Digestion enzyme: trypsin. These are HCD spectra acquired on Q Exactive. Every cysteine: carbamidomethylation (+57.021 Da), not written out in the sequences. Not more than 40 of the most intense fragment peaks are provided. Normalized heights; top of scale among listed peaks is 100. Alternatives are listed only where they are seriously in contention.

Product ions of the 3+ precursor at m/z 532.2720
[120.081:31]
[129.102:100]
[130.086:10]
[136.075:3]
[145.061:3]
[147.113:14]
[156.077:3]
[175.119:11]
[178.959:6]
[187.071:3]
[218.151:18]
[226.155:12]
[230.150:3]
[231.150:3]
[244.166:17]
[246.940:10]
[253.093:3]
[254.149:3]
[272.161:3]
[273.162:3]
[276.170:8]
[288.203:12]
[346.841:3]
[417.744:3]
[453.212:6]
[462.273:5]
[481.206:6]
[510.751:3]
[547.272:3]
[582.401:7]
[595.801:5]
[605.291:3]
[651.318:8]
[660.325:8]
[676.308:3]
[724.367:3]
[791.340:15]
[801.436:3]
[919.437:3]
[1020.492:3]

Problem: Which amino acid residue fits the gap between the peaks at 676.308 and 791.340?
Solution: The match is aspartate (D): gap 115.032, residue mass 115.027.

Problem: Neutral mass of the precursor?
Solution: That works out to 1593.794 Da: (m/z − 1.00728) × 3.

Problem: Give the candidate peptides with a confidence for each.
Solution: FKEGITKDEAEEAK
Confidence: confident, 99%

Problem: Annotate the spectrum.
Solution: F immonium 120.081 | y1-H2O 129.102 | y1-NH3 130.086 | y1 147.113 | y2 218.151 | int(GIT-H2O) 254.149 | int(GIT) 272.161 | b2 276.170 | y9^2 510.751 | y5 547.272 | y11^2 595.801 | y12-H2O^2 651.318 | y12^2 660.325 | y6 676.308 | y13^2 724.367 | y7 791.340 | y8 919.437 | y9 1020.492

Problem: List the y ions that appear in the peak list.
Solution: y1, y2, y5, y6, y7, y8, y9, y11, y12 and y13.

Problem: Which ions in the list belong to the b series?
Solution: b2.